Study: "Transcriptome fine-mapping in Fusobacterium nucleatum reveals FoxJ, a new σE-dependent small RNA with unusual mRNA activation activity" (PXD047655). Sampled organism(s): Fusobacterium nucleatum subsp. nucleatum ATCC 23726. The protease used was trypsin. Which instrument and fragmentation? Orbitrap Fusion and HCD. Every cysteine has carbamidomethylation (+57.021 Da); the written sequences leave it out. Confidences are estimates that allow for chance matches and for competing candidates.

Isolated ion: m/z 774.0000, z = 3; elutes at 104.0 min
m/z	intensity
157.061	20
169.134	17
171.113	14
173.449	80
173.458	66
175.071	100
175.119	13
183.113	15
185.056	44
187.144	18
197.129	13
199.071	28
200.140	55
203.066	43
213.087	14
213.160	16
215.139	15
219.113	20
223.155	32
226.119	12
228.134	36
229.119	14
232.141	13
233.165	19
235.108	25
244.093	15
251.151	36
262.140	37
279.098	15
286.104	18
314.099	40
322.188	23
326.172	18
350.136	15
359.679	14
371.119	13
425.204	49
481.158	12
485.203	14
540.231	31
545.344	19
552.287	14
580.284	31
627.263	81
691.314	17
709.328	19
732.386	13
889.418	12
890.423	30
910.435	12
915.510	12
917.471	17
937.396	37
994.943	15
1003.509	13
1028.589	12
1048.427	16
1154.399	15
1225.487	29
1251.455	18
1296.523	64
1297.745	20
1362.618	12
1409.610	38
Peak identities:
* 175.071 = a2
* 185.056 = b2-H2O
* 203.066 = b2
* 262.140 = y2
* 314.099 = b3-H2O
* 322.188 = int ALH
* 350.136 = int FSD
* 371.119 = b4-H2O
* 425.204 = y3
* 481.158 = int SDYD
* 540.231 = y4
* 627.263 = y5
* 937.396 = y7
* 994.943 = y17²⁺
* 1048.427 = y8-NH3
* 1225.487 = y9
* 1296.523 = y10
* 1409.610 = y11
Call: DSEGNSALHIACQYFSDYDK [0.99]
Modifications: only the fixed ones
Formula: C99H142N26O37S
Calculated mass: 2318.9750 Da
Precursor mass error: +1.4 ppm
Bonds covered: 10 of 19
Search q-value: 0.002
Source protein: Ankyrin repeat protein (HMPREF0397_0783, D5RC48)
Position in protein: 143-162
Organism: Fusobacterium nucleatum
Order not shown by the fragments: D1-S2, G4-H9, C12-Q13, Y14-F15, D19-K20